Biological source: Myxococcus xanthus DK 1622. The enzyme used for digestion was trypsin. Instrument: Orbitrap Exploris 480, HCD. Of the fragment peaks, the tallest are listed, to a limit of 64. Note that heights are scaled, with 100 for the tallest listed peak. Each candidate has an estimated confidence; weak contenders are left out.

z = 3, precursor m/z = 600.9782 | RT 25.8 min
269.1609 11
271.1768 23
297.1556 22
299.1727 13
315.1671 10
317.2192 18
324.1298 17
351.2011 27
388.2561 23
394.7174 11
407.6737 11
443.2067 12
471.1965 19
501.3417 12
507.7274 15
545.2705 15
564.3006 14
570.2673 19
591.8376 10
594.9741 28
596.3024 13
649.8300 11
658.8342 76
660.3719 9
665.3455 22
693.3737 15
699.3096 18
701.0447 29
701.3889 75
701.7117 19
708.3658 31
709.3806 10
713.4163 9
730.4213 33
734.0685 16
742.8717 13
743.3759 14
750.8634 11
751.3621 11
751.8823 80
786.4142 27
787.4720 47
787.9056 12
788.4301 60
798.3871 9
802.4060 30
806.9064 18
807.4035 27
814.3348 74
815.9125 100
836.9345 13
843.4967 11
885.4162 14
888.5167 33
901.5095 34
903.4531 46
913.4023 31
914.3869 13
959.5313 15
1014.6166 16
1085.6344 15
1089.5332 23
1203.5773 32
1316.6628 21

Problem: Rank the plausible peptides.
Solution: GLGASVLNWTHTGSSVSK
Probability: 99%

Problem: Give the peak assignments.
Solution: 271.18 = a4 | 299.17 = b4 | 315.17 = internal-GASV | 545.27 = y10++ | 564.30 = y6 | 594.97 = precursor-H2O+++ | 649.83 = y12-H2O++ | 658.83 = y12++ | 665.35 = y7 | 708.37 = y13++ | 742.87 = y14-H2O++ | 743.38 = y14-NH3++ | 751.88 = y14++ | 802.41 = y8 | 806.91 = y16-H2O++ | 807.40 = y16-NH3++ | 815.91 = y16++ | 903.45 = y9 | 1089.53 = y10 | 1203.58 = y11 | 1316.66 = y12

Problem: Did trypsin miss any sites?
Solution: Zero missed sites.

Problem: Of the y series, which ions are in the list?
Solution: y6, y7, y8, y9, y10, y11, y12, y13, y14 and y16.

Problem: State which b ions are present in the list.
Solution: b4.

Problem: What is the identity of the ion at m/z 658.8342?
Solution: The annotation at m/z 658.8342 is y12++, which stands for the last 12 residues (LNWTHTGSSVSK), charge 2+.